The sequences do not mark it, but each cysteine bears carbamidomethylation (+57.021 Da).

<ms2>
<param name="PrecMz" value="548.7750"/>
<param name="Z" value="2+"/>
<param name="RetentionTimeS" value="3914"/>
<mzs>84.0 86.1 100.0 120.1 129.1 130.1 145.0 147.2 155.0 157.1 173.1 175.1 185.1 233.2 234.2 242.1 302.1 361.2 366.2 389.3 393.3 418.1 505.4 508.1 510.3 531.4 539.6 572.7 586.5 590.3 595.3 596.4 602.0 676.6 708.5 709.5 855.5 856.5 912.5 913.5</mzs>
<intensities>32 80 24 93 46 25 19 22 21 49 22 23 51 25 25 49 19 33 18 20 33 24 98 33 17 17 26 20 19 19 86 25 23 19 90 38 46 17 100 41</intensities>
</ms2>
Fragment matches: y1+ (175.1), y3+ (393.3), y4+ (508.1), y5+ (595.3), y6+ (708.5), y7+ (855.5), y8+ (912.5), y9++ (505.4), b2+ (185.1), b3+ (242.1), b4+ (389.3), a2+ (157.1), precursor-H2O++ (539.6), immonium L/I (86.1), immonium F (120.1), y5+ isotope (596.4), y6+ isotope (709.5), y7+ isotope (856.5), y8+ isotope (913.5)
Suggested sequence: SPGFLSDFAR
Probability: 0.99
Other possibilities: none
Mods: none
Chemical formula: C50H73N13O15
Precursor mass error: +0.5 ppm
Share of listed intensity explained: 67%
Bonds covered: 8 of 9
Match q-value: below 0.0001
Source protein: ThiF family protein (TGME49_212100, S8ETX6)
Neutral mass: 1095.535 Da

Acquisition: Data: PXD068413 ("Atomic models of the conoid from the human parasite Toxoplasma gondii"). Species of origin: Toxoplasma gondii. Digestion enzyme: trypsin. Instrument | Orbitrap Eclipse. Fragment masses are of low resolution, good to about 0.5 m/z.